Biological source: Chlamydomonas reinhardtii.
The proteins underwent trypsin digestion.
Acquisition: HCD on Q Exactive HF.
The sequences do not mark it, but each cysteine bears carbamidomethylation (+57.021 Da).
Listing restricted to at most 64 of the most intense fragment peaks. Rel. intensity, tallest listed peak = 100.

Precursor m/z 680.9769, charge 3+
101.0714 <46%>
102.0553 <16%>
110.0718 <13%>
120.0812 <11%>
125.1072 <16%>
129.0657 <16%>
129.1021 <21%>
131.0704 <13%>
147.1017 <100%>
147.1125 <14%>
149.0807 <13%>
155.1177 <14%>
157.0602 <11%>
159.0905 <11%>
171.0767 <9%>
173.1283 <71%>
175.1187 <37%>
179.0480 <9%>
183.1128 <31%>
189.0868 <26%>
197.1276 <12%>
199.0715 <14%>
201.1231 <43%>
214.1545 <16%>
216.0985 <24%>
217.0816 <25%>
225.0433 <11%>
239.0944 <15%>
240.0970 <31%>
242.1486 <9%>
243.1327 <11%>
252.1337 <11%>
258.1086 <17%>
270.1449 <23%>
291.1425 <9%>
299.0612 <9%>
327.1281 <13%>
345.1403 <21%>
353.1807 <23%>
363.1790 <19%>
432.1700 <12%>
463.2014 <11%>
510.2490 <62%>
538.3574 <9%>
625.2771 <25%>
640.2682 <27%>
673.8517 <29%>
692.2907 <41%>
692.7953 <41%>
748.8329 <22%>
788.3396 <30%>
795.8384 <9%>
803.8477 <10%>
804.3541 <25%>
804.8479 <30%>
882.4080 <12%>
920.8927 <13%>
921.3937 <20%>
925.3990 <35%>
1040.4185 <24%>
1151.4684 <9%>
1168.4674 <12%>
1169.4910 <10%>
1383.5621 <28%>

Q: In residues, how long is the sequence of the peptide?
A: 17 residues long.

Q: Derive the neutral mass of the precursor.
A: Taking the proton mass 1.00728 off the m/z and then multiplying by 3 gives 2039.909 Da.

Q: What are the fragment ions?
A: {"175.12": "y1 +R", "363.18": "y3 +GM", "510.25": "y4 +F", "625.28": "y5 +D", "788.34": "y6 +Y", "925.40": "y7 +H", "463.20": "y7++", "1040.42": "y8 +D", "1383.56": "y11 +SQQ", "692.29": "y11++", "748.83": "y12++ +L", "920.89": "y15++ +SEQ", "201.12": "b2 +LS", "1151.47": "y9-NH3", "640.27": "y10-NH3++", "803.85": "y13-H2O++", "804.35": "y13-NH3++", "183.11": "b2-H2O", "270.14": "b3-H2O", "173.13": "a2", "189.09": "SE-CO internal", "199.07": "SE-H2O internal", "214.15": "QL-CO internal", "216.10": "SQ internal", "217.08": "SE internal", "240.10": "EQ-H2O internal", "242.15": "QL internal", "258.11": "EQ internal", "327.13": "SEQ-H2O internal", "345.14": "SEQ internal", "432.17": "SSEQ internal", "101.07": "Imm-Q", "102.06": "Imm-E", "110.07": "Imm-H", "120.08": "Imm-F", "692.80": "y11++ isotope", "921.39": "y15++ isotope"}

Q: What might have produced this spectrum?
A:
- LSSEQLSQQDHYDFGMR (prob. 0.99)